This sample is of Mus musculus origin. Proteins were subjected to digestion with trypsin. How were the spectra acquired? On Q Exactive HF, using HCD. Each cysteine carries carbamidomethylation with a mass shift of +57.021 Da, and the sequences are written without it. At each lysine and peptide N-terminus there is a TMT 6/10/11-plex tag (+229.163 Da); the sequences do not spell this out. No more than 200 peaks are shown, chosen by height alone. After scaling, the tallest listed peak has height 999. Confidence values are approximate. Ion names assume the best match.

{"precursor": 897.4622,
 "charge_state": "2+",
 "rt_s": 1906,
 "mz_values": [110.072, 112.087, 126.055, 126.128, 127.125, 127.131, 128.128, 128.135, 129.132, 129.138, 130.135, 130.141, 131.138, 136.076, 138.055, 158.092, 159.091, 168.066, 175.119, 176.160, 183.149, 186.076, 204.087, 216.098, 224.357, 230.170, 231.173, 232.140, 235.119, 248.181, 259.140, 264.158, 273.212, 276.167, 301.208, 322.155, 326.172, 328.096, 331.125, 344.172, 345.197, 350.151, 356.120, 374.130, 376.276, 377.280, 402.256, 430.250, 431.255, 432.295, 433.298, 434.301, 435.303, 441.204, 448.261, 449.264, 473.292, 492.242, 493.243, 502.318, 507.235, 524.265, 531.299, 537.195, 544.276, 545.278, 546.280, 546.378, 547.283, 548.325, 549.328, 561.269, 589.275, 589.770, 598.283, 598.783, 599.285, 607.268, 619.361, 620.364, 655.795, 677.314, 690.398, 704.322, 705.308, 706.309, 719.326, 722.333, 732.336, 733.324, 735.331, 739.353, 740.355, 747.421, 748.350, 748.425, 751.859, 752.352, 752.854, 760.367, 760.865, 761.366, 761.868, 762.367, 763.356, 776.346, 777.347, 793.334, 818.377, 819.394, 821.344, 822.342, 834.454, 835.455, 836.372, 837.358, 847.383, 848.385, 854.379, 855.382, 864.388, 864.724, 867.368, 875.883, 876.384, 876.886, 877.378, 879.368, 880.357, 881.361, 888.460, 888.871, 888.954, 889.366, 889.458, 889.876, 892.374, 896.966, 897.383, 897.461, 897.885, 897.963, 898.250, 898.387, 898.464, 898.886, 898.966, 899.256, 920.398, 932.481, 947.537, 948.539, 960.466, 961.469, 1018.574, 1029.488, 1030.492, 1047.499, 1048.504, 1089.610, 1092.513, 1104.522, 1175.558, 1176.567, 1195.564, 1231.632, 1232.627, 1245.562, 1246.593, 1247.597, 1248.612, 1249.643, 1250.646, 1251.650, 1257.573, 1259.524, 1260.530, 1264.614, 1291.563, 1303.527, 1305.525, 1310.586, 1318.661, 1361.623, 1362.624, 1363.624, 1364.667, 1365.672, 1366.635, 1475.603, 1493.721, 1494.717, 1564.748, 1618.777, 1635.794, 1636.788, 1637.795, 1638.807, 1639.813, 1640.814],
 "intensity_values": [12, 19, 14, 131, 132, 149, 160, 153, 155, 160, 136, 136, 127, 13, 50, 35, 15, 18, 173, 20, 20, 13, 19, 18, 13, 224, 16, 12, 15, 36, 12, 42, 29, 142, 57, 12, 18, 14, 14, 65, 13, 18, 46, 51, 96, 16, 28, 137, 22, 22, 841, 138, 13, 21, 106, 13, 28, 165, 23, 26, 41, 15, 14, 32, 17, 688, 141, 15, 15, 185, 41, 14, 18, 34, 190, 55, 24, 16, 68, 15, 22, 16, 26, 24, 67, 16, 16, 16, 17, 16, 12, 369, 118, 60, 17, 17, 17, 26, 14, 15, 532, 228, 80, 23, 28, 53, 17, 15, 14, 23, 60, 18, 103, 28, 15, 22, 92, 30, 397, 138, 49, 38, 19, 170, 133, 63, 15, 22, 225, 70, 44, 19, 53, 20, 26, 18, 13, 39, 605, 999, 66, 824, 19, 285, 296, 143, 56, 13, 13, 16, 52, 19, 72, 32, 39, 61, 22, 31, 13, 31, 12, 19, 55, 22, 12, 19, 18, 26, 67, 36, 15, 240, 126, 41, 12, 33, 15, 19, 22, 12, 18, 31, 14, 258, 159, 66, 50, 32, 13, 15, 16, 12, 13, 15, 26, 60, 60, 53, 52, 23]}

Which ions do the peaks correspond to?
897.461 precursor++, 433.298 y2, 897.963 precursor++ M+1, 545.278 b3, 898.464 precursor++ M+2, 1361.623 b12, 1249.643 y11, 230.170 whole tag, 548.325 y3, 129.138 reporter ion, 128.128 reporter ion, 1362.624 b12 M+1, 129.132 reporter ion, 128.135 reporter ion, 127.131 reporter ion, 546.280 b3 M+1, 434.301 y2 M+1, 430.250 b2, 130.141 reporter ion, 130.135 reporter ion, 127.125 reporter ion, 126.128 reporter ion, 131.138 reporter ion, 1250.646 y11 M+1, 834.454 y7, 376.276 y1, 847.383 b6, 960.466 b7, 619.361 y4, 1246.593 b11, 705.308 b4, 1363.624 b12 M+2, 1029.488 b8-H2O, 747.421 y6, 301.208 b1, 898.966 precursor++ M+3, 1175.558 b10, 888.954 precursor-NH3++, 776.346 b5, 947.537 y8, 1364.667 y12, 888.460 precursor-H2O++, 1251.650 y11 M+2, 549.328 y3 M+1, 1018.574 y9, 1247.597 b11 M+1, 1365.672 y12 M+1, 961.469 b7 M+1, 1047.499 b8, 1089.610 y10, 848.385 b6 M+1, 273.212 a1, 835.455 y7 M+1, 402.256 a2, 690.398 y5, 889.458 precursor-NH3++ M+1, 1176.567 b10 M+1, 431.255 b2 M+1, 1030.492 b8-H2O M+1, 948.539 y8 M+1, 1231.632 y11-H2O, 1104.522 b9, 216.098 int. SGA, 1232.627 y11-H2O M+1, 748.425 y6 M+1, 748.350 a5, 777.347 b5 M+1, 1493.721 y13, 231.173 whole tag M+1, 677.314 a4, 377.280 y1 M+1, 706.309 b4 M+1, 620.364 y4 M+1, 547.283 b3 M+2, 531.299 y3-NH3, 1048.504 b8 M+1, 435.303 y2 M+2, 1494.717 y13 M+1

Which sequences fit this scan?
AEN(deam)CAALSGAAN(deam)GK (confidence 99%)

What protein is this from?
Tetranectin (Clec3b, P43025), residues 170 to 183.

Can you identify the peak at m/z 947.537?
m/z 947.537 is due to y8, that is, the last 8 residues (LSGAANGK), charge 1+.